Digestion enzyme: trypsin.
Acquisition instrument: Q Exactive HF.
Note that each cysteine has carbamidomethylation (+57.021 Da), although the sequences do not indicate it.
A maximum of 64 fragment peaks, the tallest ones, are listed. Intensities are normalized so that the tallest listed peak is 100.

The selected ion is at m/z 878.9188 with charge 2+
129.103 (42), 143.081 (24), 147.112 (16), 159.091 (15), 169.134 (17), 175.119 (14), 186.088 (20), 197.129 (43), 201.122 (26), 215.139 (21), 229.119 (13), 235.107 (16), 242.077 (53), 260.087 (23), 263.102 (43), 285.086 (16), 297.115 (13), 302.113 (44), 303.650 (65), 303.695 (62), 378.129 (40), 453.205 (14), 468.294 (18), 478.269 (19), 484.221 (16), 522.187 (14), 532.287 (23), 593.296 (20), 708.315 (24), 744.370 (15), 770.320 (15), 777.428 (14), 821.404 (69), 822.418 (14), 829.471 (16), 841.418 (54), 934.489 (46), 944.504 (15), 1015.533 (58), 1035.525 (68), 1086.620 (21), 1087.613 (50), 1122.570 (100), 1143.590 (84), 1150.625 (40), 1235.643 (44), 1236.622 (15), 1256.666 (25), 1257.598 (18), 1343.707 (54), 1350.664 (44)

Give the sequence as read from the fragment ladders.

Since the precursor at m/z 878.9188 has charge 2+, its neutral mass is 1755.823 Da.

y ions in order from the C-terminus, measured from water plus a proton (19.018):
y1 147.112: +128.094 = K
y 478.269: +331.157 = a gap of unknown composition
y 593.296: +115.027 = D
y 708.315: +115.019 = D
y 821.404: +113.089 = L/I
y 934.489: +113.085 = L/I
y 1035.525: +101.036 = T
y 1122.570: +87.045 = S
y 1235.643: +113.073 = L/I
y 1350.664: +115.021 = D
What is left from the last y ion to MH+: 406.17 = a gap of unknown composition

Reading the b ions from the N-terminus, with a proton (1.007) as the start:
b 260.087: +259.080 = a mass that would fit C(+57.02) + V, or M + Q
b 522.187: +262.100 = a mass that would fit D + F, or M + M

b 260.087 plus y 1350.664 differs from the neutral mass plus two protons by 147.09 = F

Together the steps give (259.080 Da)FDLSTLLDD(331.157 Da)K, with each open stretch written as its mass. L = Leu or Ile.

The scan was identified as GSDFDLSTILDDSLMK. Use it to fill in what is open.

GSD accounts for the 259.080 gap (calc. 259.080).
SLM accounts for the 331.157 gap (calc. 331.157).
Peptide mass: 1755.824 Da (calculated).

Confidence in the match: 99%
Labelled peaks: 129.103 = y1-H2O; 147.112 = y1; 242.077 = b3-H2O; 260.087 = b3; 378.129 = int(DFD); 478.269 = y4; 522.187 = b5; 593.296 = y5; 708.315 = y6; 821.404 = y7; 934.489 = y8; 1035.525 = y9; 1122.570 = y10; 1235.643 = y11; 1350.664 = y12
Probably mixed in: WDISIQADLVEEIAR [z=2] - 175.119 = y1; 302.113 = b2; 829.471 = y7; 944.504 = y8; 1015.533 = y9; 1143.590 = y10; 1343.707 = y12